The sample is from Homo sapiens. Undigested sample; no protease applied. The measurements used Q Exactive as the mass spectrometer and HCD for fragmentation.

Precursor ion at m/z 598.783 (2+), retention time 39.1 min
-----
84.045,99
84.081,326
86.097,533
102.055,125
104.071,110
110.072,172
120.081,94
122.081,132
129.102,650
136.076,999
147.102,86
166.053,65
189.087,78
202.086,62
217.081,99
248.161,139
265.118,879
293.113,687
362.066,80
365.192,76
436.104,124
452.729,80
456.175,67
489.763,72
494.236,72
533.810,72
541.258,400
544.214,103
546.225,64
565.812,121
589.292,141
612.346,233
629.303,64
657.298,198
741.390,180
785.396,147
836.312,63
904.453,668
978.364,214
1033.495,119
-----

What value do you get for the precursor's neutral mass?
With 1.00728 as the proton mass, (m/z − 1.00728) × 2 = 1195.551 Da.

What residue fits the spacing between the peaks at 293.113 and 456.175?
The difference is 163.062, which corresponds to tyrosine (Y), residue mass 163.063.

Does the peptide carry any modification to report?
No.

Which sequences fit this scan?
YEYEGGHIKT
Match probability: 99%

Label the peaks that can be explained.
248.161 = y2; 612.346 = y6; 741.390 = y7; 904.453 = y8; 452.729 = y8^2; 1033.495 = y9; 293.113 = b2; 456.175 = b3; 102.055 = y1-H2O; 265.118 = a2; 365.192 = internal GGHI; 84.045 = imm(E-H2O); 84.081 = imm(K-NH3); 86.097 = imm(L/I); 110.072 = imm(H); 136.076 = imm(Y)

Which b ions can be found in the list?
b2 and b3.

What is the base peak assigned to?
m/z 136.076 is assigned as imm(Y), that is, the immonium ion of tyrosine.